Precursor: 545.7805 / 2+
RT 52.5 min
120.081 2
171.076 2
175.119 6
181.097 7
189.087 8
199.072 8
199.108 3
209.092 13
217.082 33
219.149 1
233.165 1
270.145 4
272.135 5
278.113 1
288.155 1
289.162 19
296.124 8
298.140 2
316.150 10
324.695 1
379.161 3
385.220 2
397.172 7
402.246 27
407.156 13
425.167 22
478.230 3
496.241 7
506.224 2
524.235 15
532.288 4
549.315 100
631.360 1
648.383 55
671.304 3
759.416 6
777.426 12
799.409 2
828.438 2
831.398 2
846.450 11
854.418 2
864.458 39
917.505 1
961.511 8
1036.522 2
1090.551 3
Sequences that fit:
1. EPSEVFINR: high, 99%
Modified residues: none; Calculated mass: 1089.5455 Da; Error: +0.9 ppm; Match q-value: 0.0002; Precursor neutral mass: 1089.546 Da
Peak labels:
120.081 2 = immonium F
171.076 2 = n/a
175.119 6 = y1
181.097 7 = n/a
189.087 8 = SE-CO internal
199.072 8 = SE-H2O internal
199.108 3 = a2
209.092 13 = b2-H2O
217.082 33 = SE internal
219.149 1 = n/a
233.165 1 = n/a
270.145 4 = n/a
272.135 5 = y2-NH3
278.113 1 = n/a
288.155 1 = n/a
289.162 19 = y2
296.124 8 = b3-H2O
298.140 2 = SEV-H2O internal
316.150 10 = SEV internal
324.695 1 = y5^2
379.161 3 = n/a
385.220 2 = y3-NH3
397.172 7 = n/a
402.246 27 = y3
407.156 13 = n/a
425.167 22 = b4-H2O
478.230 3 = n/a
496.241 7 = n/a
506.224 2 = n/a
524.235 15 = b5-H2O
532.288 4 = y4-NH3
549.315 100 = y4
631.360 1 = y5-NH3
648.383 55 = y5
671.304 3 = b6-H2O
759.416 6 = y6-H2O
777.426 12 = y6
799.409 2 = n/a
828.438 2 = n/a
831.398 2 = n/a
846.450 11 = y7-H2O
854.418 2 = n/a
864.458 39 = y7
917.505 1 = n/a
961.511 8 = y8
1036.522 2 = n/a
1090.551 3 = p

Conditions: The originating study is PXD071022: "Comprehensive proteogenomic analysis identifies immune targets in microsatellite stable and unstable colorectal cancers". Origin (species): Homo sapiens. Sample details: material: primary tumor tissue (colon); clinical group: colorectal adenocarcinoma; extract: HLA class I peptides (W6/32 immunoprecipitation). The spectra come from peptides that were not subjected to protease digestion. Instrument for these spectra: Orbitrap Ascend.